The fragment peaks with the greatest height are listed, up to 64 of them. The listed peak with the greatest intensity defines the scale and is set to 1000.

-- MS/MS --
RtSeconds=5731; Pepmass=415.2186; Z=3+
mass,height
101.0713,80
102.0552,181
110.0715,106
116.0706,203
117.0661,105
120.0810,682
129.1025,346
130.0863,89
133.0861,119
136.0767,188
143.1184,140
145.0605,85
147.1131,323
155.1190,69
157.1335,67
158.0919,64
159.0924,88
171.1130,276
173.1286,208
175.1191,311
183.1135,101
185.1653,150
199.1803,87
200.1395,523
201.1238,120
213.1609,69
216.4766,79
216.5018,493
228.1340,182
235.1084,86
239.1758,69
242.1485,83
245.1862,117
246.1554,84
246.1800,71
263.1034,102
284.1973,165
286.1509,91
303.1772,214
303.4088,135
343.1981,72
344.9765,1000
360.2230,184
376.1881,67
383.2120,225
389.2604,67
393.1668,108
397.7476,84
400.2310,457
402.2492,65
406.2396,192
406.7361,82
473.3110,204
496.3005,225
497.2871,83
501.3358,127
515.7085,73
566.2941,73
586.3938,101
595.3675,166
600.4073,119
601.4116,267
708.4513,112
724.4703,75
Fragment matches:
175.12  y1+
246.16  y2+
383.21  y3+
496.30  y4+
595.37  y5+
708.45  y6+
145.06  b2+
158.09  y1-NH3+
117.07  a2+
102.06  Imm-E
110.07  Imm-H
120.08  Imm-F
Candidates, best first:
  GSEDFLVIHAR, confident, 99%
Modified residues: none | Theoretical neutral mass: 1242.6357 Da | Mass error: -1.4 ppm | Share of listed intensity explained: 21% | Bond coverage: 7 of 10 | From protein: DmX-like protein 1 (DMXL1, Q9Y485) | Residues: 2691-2701 | Protein's organism: Homo sapiens | Order taken from the database: G1-S2, E3-F5

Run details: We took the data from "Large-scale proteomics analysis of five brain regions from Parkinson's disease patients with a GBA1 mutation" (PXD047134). Biological source: Homo sapiens. Non-targeted proteomics of post-mortem brain tissue from Parkinson's disease patients with a GBA1 mutation, idiopathic Parkinson's disease patients and matched controls. The study asks how protein levels and pathways differ between these groups across five brain regions. Recorded for this sample: material: brain tissue; clinical group: idiopathic Parkinson's disease. Enzymatic digestion was performed using trypsin. Recorded with HCD fragmentation (instrument: Q Exactive HF).